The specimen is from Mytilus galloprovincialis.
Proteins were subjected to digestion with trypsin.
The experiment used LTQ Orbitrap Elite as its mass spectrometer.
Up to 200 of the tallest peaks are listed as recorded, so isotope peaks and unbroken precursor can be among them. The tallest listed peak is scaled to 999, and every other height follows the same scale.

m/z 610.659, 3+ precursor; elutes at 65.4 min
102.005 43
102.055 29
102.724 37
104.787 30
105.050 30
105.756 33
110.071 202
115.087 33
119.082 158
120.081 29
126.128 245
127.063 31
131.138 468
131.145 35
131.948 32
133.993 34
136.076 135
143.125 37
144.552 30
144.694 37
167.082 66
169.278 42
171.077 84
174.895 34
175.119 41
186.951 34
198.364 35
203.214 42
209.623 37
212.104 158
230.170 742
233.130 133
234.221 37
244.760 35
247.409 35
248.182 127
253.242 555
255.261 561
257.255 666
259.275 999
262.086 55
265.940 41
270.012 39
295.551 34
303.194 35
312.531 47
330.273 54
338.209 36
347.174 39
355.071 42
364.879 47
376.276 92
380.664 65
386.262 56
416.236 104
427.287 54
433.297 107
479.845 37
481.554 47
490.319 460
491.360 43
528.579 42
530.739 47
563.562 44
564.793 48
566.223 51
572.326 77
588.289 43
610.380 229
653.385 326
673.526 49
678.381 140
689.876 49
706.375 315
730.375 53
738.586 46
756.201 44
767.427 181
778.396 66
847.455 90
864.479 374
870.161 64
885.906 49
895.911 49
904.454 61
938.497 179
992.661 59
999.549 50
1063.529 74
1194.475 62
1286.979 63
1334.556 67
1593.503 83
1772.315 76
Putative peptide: TC(cam)SK(tmt)PYPNYGGK(tmt), probability 99%
Modifications: carbamidomethylation on C2, a TMT 6/10/11-plex tag on K4 and a TMT 6/10/11-plex tag on K12 | Formula: C76[13C]8H130N18[15N]2O23S | Matched intensity: 34% | Order taken from the database: T1-C2, S3-K4, P5-Y6
Peak identities:
126.128	reporter
131.138	reporter
131.145	reporter
136.076	Imm-Y
230.170	tag ion
262.086	b2
376.276	y1
433.297	y2
490.319	y3
653.385	y4
678.381	a4
706.375	b4
767.427	y5
847.455	y6-NH3
864.479	y6